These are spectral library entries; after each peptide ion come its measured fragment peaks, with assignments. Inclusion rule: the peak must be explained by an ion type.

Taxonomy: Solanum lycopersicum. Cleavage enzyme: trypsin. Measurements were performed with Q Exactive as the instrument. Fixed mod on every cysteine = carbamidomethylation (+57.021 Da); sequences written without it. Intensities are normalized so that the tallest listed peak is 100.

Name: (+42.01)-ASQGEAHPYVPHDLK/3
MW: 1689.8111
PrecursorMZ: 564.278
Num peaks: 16
110.072 97 imm H
114.055 30 b1
129.102 76 y1-H2O
130.086 32 y1-NH3
136.076 38 imm Y
147.113 56 y1
260.197 43 y2
311.135 11 b3-H2O
350.145 45 int. PHD
375.226 20 y3
395.169 29 int. GEAH
463.230 19 int. PHDL
609.335 81 y5
681.842 42 y12^2
737.358 23 y13-NH3^2
968.519 100 y8
Conf.: very strong

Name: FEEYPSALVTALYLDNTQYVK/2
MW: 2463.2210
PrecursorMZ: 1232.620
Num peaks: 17
120.081 22 imm F
136.075 14 imm Y
249.124 51 a2
256.129 27 int. PSA
277.118 91 b2
369.215 51 int. PSAL
406.161 100 b3
752.395 25 y6
980.509 58 y8
1143.571 76 y9
1256.656 47 y10
1327.676 45 y11
1428.726 90 y12
1527.811 51 y13
1528.813 54 y13 13C
1640.885 50 y14
1895.998 52 y17
Conf.: very strong

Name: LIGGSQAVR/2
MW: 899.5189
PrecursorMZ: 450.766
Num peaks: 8
158.092 3 y1-NH3
175.119 37 y1
199.181 46 a2
227.175 3 b2
274.187 3 y2
617.339 6 y6
674.359 100 y7
787.444 12 y8
Conf.: very strong

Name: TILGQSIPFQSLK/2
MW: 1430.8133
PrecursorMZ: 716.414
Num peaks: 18
120.081 65 imm F
129.102 19 y1-H2O
130.086 6 y1-NH3
147.113 23 y1
171.113 5 int. LG
186.088 6 int. GQ
187.144 89 a2
215.139 44 b2
260.198 6 y2
299.172 6 int. LGQ
347.229 5 y3
373.186 10 int. PFQ
475.288 5 y4
719.408 100 y6
919.530 22 y8
1104.600 24 y10
1172.639 11 b11
1217.692 16 y11
Conf.: very strong